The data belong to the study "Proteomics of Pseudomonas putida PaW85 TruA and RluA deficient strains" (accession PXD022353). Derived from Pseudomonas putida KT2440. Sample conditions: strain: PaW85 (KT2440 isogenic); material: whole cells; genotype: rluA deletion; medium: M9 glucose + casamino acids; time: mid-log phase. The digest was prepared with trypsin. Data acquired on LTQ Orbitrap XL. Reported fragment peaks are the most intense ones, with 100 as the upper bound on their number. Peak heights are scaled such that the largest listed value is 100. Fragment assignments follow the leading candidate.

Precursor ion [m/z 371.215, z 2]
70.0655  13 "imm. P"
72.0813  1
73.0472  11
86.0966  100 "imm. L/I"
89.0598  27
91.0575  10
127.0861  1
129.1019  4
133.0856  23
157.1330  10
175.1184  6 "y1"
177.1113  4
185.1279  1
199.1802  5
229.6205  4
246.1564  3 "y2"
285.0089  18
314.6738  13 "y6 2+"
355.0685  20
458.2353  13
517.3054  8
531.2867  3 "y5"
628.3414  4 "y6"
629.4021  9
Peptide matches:
1. LPGLDAR [0.50]
2. LPGDLAR [0.20]
Observed mass: 740.415 Da